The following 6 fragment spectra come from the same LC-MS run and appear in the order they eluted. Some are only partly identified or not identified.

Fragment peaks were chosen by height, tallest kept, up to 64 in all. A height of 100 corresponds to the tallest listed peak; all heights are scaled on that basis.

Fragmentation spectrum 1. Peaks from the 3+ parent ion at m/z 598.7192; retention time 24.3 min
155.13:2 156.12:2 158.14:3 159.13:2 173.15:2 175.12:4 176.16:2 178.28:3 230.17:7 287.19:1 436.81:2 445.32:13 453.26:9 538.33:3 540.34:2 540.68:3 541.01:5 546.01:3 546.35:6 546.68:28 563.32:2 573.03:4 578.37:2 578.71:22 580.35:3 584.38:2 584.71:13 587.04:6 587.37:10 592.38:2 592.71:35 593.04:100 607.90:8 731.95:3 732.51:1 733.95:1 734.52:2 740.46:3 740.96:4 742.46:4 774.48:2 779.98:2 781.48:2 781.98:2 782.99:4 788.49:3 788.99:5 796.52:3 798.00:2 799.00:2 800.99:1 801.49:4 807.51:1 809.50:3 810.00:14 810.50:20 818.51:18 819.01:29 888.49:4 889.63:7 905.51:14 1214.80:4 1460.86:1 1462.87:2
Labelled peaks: 175.12 is y1 +R, 889.63 is y3 +K[+229.1629]K[+229.1629], 445.32 is y3(2+), 1214.80 is y6 +PLD, 607.90 is y6(2+), 287.19 is b1 +[+229.1629]-G, 580.35 is b3 +HR, 905.51 is b6 +PLD, 453.26 is b6(2+), 436.81 is y3-NH3(2+), 563.32 is b3-NH3, 888.49 is b6-NH3, 592.71 is prec-H2O(3+), 593.04 is prec-NH3(3+), 230.17 is cleaved tag
Candidates, best first:
  [+229.1629]-GHRPLDK[+229.1629]K[+229.1629]R - highly likely
Residues whose order the peaks leave open: H2-R3, P4-D6

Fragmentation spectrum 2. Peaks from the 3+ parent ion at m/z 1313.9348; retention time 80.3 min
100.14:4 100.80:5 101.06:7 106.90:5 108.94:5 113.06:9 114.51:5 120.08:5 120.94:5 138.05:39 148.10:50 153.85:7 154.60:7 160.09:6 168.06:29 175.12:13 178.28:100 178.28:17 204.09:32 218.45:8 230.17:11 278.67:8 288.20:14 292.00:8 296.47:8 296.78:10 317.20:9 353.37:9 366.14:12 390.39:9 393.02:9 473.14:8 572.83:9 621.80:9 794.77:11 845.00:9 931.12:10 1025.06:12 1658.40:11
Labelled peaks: nothing assigned
Candidates, best first: none found

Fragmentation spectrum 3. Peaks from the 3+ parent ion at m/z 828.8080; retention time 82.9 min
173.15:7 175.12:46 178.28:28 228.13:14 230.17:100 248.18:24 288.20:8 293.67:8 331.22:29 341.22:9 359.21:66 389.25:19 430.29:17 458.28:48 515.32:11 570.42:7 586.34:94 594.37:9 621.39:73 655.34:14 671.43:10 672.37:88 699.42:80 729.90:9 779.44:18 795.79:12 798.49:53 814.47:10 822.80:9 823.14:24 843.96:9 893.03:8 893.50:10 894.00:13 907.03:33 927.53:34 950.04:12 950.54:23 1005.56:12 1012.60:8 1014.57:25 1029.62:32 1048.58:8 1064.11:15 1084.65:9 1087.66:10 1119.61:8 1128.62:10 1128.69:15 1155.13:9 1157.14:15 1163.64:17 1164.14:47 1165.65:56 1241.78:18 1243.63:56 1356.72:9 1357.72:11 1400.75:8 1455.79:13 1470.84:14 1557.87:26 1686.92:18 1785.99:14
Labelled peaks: 175.12 is y1 +R, 288.20 is y2 +L, 1557.87 is y13, 779.44 is y13(2+), 1686.92 is y14 +E, 843.96 is y14(2+), 1785.99 is y15 +V, 893.50 is y15(2+), 359.21 is b1 +[+229.1629]-E, 458.28 is b2 +V, 586.34 is b3 +Q, 699.42 is b4 +L, 798.49 is b5 +V, 927.53 is b6 +E, 950.04 is b13(2+), 1005.56 is y17-NH3(2+), 331.22 is a1, 430.29 is a2, 671.43 is a4, 822.80 is prec-H2O(3+), 823.14 is prec-NH3(3+), 228.13 is int VQ, 341.22 is int VQL, 570.42 is int LVK[+229.1629], 230.17 is cleaved tag, 894.00 is y15(2+) iso1, 950.54 is b13(2+) iso1
Candidates, best first:
  [+229.1629]-EVQLVETEGDLVK[+229.1629]PGGSLR - almost certain
Residues whose order the peaks leave open: T7-K13, P14-S17

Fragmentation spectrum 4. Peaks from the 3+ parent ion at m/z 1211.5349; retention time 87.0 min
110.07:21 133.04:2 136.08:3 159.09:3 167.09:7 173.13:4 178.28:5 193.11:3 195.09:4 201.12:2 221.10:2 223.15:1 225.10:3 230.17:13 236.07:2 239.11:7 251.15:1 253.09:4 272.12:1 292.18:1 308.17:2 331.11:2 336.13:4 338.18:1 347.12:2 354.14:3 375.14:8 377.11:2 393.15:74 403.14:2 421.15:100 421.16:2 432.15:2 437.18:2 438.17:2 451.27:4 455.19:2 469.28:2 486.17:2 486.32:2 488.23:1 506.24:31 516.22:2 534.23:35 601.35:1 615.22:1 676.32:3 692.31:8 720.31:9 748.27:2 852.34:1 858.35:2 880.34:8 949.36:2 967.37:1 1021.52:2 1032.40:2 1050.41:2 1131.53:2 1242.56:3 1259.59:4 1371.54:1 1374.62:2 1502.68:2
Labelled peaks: nothing assigned
Candidates, best first: none found

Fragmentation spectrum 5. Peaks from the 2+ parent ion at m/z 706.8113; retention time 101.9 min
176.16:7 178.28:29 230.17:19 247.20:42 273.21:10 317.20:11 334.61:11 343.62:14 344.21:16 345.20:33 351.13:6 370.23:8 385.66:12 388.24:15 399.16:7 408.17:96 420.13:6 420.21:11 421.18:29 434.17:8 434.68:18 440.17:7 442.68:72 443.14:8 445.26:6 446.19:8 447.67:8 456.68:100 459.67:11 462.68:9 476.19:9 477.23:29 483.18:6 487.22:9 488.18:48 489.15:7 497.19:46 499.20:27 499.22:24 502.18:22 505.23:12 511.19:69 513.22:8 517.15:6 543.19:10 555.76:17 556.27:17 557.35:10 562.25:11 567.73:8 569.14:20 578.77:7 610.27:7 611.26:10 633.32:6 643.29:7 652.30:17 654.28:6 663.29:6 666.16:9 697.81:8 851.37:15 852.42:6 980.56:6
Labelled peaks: nothing assigned
Candidates, best first: no confident match

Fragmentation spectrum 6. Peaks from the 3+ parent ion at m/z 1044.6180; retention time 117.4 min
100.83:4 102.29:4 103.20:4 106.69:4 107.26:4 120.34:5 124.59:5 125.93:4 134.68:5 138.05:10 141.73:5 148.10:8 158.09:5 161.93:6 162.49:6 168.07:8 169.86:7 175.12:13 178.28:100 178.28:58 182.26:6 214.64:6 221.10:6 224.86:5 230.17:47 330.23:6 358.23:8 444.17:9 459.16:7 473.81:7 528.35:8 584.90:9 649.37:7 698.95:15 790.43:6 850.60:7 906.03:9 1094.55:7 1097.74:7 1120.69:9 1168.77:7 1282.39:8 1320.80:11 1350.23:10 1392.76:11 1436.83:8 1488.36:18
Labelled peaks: 175.12 is y1 +R, 473.81 is y6(2+), 1120.69 is y8 +SS, 1320.80 is y10 +SL, 358.23 is b1 +[+229.1629]-Q, 528.35 is b5(2+), 1168.77 is b6 +L, 584.90 is b6(2+), 698.95 is b8(2+) +LD, 158.09 is y1-NH3, 330.23 is a1, 230.17 is cleaved tag
Candidates, best first:
  [+229.1629]-QLNLK[+229.1629]LLDNWDSLSSTVTK[+229.1629]LR - highly likely
Residues whose order the peaks leave open: L2-K5, L7-D8, N9-D11, S12-L13, T16-L20

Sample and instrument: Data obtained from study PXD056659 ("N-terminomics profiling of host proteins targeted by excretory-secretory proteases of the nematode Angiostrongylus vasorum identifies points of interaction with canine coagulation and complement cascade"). The study's record names Canis lupus familiaris and Angiostrongylus vasorum. Conditions of this sample: material: plasma (citrate); health: healthy; tmt channels: Angiostrongylus vasorum ESP-treated and PBS control, 5 dogs each; extract: post-polymer N-terminal peptides (TAILS). Proteins were proteolysed with trypsin. Instrument used: Orbitrap Fusion Lumos. Fragmentation used: HCD.